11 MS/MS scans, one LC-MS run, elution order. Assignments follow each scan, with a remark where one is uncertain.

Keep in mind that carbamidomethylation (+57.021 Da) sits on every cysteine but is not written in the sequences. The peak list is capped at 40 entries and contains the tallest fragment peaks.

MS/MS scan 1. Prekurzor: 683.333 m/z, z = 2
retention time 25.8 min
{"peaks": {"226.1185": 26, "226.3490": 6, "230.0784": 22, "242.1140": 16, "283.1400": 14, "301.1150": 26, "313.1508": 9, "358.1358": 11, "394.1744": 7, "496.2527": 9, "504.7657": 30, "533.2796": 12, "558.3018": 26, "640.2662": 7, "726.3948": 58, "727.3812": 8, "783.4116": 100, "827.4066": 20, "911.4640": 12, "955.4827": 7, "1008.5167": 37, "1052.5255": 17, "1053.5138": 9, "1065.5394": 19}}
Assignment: [Carbamyl]-GEAGPQGPAGPTGAR
P(correct): 85%
Matched intensity: 82%
Species: Pogona vitticeps
Peak assignments: [(783.4116, "y9"), (726.3948, "y8"), (1008.5167, "y11"), (504.7657, "y11^2"), (301.1150, "b3"), (226.1185, "internal PQ"), (558.3018, "y6"), (230.0784, "b2"), (1065.5394, "y12"), (283.1400, "internal GPQ"), (911.4640, "y10"), (533.2796, "y12^2"), (358.1358, "b4"), (313.1508, "internal GPTG"), (496.2527, "y11-NH3^2"), (640.2662, "b7")]

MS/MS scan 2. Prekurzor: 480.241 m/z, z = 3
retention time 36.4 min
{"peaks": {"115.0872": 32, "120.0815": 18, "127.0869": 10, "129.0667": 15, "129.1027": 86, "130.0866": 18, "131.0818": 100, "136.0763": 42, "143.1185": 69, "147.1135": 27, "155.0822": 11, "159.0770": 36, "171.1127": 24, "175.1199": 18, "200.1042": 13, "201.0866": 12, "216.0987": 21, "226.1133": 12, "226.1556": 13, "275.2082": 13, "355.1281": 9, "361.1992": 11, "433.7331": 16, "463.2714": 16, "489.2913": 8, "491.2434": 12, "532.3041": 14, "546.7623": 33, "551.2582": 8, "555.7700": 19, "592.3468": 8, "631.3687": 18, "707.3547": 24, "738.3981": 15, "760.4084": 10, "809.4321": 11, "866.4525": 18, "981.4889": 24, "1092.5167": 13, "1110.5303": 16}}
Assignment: SAGIEN[Deamidated]GAFQGMKK
P(correct): 99%
Matched intensity: 69%
Species: Pogona vitticeps
Peak assignments: [(131.0818, "a2"), (129.1027, "y1-H2O"), (143.1185, "internal GI-CO"), (159.0770, "b2"), (546.7623, "y10-H2O^2"), (147.1135, "y1"), (171.1127, "internal GI"), (981.4889, "y9"), (216.0987, "b3"), (555.7700, "y10^2"), (120.0815, "immonium F"), (866.4525, "y8"), (130.0866, "y1-NH3"), (463.2714, "y4"), (1110.5303, "y10"), (433.7331, "y8^2"), (738.3981, "y6"), (129.0667, "internal AG"), (1092.5167, "y10-H2O"), (275.2082, "y2"), (491.2434, "y9^2"), (809.4321, "y7")]

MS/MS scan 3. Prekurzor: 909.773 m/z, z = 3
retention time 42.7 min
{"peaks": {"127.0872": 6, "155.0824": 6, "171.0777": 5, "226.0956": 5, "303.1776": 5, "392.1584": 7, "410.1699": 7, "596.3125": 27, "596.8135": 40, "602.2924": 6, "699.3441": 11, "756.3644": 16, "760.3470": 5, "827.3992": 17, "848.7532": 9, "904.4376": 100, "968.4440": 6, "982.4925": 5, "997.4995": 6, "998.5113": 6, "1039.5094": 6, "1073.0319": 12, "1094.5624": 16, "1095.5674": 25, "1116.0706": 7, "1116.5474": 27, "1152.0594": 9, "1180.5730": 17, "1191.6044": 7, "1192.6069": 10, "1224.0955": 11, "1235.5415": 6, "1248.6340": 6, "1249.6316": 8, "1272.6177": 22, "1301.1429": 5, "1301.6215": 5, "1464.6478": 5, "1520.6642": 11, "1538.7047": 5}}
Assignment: QGPSGASGERGPP[Oxidation]GPMGPPGLAGPP[Oxidation]GEAGR
P(correct): 30%
Peak assignments: [(596.3125, "y13^2"), (827.3992, "y9"), (1094.5624, "y12"), (756.3644, "y8"), (699.3441, "y7"), (1192.6069, "y13+i"), (1249.6316, "y14+i"), (1191.6044, "y13"), (410.1699, "b5-NH3"), (998.5113, "y11+i"), (602.2924, "y6"), (1248.6340, "y14"), (997.4995, "y11"), (303.1776, "y3")]

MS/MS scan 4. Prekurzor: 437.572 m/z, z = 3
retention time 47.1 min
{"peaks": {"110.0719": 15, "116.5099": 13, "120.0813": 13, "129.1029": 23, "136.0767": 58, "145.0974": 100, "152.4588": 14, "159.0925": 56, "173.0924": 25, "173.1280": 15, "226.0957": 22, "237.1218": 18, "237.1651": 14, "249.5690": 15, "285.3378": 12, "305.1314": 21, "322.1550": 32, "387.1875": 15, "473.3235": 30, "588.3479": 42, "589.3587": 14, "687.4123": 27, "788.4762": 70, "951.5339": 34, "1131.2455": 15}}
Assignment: TAWYTVDARVK selected as M+1
P(correct): 99%
Matched intensity: 69%
Species: Pogona vitticeps
Peak assignments: [(145.0974, "a2"), (788.4762, "y7"), (136.0767, "immonium Y"), (159.0925, "immonium W"), (588.3479, "y5"), (951.5339, "y8"), (473.3235, "y4"), (687.4123, "y6"), (173.0924, "b2"), (129.1029, "y1-H2O"), (387.1875, "internal TVDA"), (237.1651, "y4^2")]

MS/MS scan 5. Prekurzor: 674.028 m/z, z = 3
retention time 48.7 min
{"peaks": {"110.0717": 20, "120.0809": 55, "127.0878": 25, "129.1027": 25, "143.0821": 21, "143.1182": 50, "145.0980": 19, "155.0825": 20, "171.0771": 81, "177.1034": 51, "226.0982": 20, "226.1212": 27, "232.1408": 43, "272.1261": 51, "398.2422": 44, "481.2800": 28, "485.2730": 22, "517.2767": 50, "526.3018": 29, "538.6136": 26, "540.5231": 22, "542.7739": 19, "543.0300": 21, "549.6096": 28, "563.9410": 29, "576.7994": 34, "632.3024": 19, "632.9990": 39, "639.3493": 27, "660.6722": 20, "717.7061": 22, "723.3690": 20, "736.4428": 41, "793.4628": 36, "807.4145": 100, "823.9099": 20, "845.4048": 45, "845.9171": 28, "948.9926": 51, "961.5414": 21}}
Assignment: AGPPGPAGATGPAGPAGPIGAPGPK
P(correct): 90%
Matched intensity: 17%
Species: Pogona vitticeps
Peak assignments: [(398.2422, "y4"), (736.4428, "y8"), (793.4628, "y9"), (526.3018, "y6"), (481.2800, "y11^2"), (226.1212, "b3"), (129.1027, "y1-H2O")]

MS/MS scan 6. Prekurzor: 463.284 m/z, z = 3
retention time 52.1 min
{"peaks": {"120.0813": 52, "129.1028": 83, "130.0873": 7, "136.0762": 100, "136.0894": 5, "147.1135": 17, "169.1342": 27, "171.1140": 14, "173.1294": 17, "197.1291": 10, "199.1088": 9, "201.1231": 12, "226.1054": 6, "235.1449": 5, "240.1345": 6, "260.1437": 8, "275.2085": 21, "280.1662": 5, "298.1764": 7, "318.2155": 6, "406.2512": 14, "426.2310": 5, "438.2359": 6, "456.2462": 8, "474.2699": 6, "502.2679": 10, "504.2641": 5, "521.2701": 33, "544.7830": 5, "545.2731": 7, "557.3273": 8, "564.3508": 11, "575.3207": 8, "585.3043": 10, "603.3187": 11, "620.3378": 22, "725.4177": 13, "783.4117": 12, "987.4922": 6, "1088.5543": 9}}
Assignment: LSVKEPAVFVK[Carbamyl]K
P(correct): 75%
Peak assignments: [(129.1028, "y1-H2O"), (120.0813, "immonium F"), (147.1135, "y1"), (173.1294, "a2"), (725.4177, "b7"), (201.1231, "b2"), (564.3508, "y4"), (557.3273, "b5"), (130.0873, "y1-NH3"), (318.2155, "y2"), (426.2310, "internal KEPA")]

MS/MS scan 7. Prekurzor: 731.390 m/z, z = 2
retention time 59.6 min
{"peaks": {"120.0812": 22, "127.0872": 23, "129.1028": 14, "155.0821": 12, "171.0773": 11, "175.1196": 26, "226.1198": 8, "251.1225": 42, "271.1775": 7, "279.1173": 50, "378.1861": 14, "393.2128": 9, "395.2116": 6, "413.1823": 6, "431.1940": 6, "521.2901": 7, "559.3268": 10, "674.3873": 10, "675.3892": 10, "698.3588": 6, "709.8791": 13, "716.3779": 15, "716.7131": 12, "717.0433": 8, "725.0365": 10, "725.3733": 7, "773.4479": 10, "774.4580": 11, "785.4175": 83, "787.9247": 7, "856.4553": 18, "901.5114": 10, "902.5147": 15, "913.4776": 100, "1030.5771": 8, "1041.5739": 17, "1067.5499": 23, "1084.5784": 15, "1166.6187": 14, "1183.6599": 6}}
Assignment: MFVK[Carbamyl]GAPEGVIDR
P(correct): 90%
Matched intensity: 63%
Peak assignments: [(913.4776, "y9"), (785.4175, "y7"), (279.1173, "b2"), (251.1225, "a2"), (175.1196, "y1"), (1067.5499, "y10-NH3"), (120.0812, "immonium F"), (856.4553, "y8"), (1084.5784, "y10"), (1166.6187, "y11-NH3"), (378.1861, "b3"), (559.3268, "y5"), (393.2128, "y7^2"), (226.1198, "internal GAP"), (271.1775, "internal VK[Carbamyl]")]

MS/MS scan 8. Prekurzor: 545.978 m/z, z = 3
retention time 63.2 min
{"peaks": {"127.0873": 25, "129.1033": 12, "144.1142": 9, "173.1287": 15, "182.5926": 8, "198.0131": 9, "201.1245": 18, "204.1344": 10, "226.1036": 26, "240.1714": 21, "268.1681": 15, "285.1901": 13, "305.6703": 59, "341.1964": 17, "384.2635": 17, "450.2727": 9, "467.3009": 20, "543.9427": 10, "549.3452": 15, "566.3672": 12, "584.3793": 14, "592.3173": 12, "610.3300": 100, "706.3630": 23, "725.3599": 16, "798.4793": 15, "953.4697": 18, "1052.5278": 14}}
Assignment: [Carbamyl]-KLVTVVDLDPATHGK
P(correct): 50%
Competing matches: K[Carbamyl]LVTVVDLDPATHGK (confidence 35%)
Species: Pogona vitticeps
Peak assignments for the first candidate: [(610.3300, "y6"), (305.6703, "y6^2"), (467.3009, "b4-H2O"), (953.4697, "y9"), (201.1245, "internal VT"), (384.2635, "b3"), (341.1964, "y3"), (725.3599, "y7"), (268.1681, "b2-NH3"), (173.1287, "internal VT-CO"), (798.4793, "b7"), (1052.5278, "y10"), (584.3793, "b5"), (285.1901, "b2"), (566.3672, "b5-H2O"), (129.1033, "y1-H2O"), (592.3173, "y6-H2O"), (204.1344, "y2"), (144.1142, "a1")]

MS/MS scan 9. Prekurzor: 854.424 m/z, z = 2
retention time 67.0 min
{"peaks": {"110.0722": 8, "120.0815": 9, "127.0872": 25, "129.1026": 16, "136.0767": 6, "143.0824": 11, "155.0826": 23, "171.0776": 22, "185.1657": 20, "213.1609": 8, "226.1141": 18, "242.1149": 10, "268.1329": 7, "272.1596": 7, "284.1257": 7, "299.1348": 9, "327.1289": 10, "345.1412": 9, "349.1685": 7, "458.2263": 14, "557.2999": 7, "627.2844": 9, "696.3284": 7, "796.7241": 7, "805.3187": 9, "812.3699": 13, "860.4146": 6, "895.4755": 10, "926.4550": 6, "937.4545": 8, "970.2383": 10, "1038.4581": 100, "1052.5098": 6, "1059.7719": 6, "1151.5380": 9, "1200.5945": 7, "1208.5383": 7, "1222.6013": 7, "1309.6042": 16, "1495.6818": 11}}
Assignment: VLN[Deamidated]ASAIPEGQFMDSK
P(correct): 90%
Matched intensity: 50%
Peak assignments: [(1038.4581, "y9"), (185.1657, "a2"), (1309.6042, "y12"), (129.1026, "y1-H2O"), (812.3699, "y7"), (1495.6818, "y14"), (120.0815, "immonium F"), (627.2844, "y5"), (345.1412, "internal N[Deamidated]ASA"), (1151.5380, "y10"), (213.1609, "b2"), (1222.6013, "y11"), (557.2999, "b6"), (284.1257, "internal PEG"), (272.1596, "internal SAI"), (349.1685, "y3")]

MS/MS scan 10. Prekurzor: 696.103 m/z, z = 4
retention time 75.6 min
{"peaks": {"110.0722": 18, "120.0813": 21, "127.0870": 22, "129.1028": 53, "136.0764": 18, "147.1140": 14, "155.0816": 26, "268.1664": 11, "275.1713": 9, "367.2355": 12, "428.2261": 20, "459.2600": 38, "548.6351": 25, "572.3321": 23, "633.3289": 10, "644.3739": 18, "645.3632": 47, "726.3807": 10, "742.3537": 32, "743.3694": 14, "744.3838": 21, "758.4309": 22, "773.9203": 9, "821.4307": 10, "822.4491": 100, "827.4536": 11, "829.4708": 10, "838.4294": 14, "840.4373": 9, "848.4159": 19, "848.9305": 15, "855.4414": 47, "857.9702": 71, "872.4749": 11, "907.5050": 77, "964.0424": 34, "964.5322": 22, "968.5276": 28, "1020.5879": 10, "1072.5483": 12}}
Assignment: KDFEISQFQSKIEDEQALGAQ[Deamidated]LQK
P(correct): 70%
Competing matches: KDFEISQFQSKIEDEQALGAQLQ[Deamidated]K (confidence 10%)
Peak assignments for the first candidate: [(129.1028, "y1-H2O"), (645.3632, "y6"), (758.4309, "y7"), (120.0813, "immonium F"), (848.4159, "b7"), (147.1140, "y1"), (829.4708, "y8"), (821.4307, "y15-NH3^2"), (726.3807, "b12^2"), (633.3289, "b5"), (275.1713, "y2")]

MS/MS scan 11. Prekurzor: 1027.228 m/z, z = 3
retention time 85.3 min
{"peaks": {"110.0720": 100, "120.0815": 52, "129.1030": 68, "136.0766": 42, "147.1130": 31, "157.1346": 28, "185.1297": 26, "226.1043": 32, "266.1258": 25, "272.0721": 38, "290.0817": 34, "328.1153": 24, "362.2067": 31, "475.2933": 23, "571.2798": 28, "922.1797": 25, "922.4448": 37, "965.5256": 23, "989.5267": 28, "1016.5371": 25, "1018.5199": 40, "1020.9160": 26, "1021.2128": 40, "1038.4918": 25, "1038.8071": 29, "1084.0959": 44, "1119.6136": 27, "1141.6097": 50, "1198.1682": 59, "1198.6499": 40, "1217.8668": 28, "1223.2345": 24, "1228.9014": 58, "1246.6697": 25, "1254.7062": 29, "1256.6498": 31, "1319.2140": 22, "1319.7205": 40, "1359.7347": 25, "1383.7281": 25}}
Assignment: LAEQELLDATERVQLLHTQNTSLINTK selected as M+1
P(correct): 90%
Matched intensity: 52%
Peak assignments: [(110.0720, "immonium H"), (129.1030, "y1-H2O"), (1198.1682, "y21^2"), (1141.6097, "y20^2"), (1084.0959, "y19^2"), (1021.2128, "precursor-NH3^3"), (1319.7205, "y23^2+i"), (362.2067, "y3"), (147.1130, "y1"), (1256.6498, "y11"), (1254.7062, "y22^2"), (157.1346, "a2"), (989.5267, "y17-NH3^2"), (571.2798, "b5"), (1119.6136, "y10"), (185.1297, "b2"), (475.2933, "y4"), (965.5256, "y25^3"), (1319.2140, "y23^2")]

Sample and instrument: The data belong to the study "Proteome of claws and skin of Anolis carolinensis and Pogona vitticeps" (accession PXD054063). Species listed for the study: Anolis carolinensis and Pogona vitticeps. Sample details: material: back skin. Digested with trypsin. How were the spectra acquired? On Orbitrap Exploris 480, using HCD.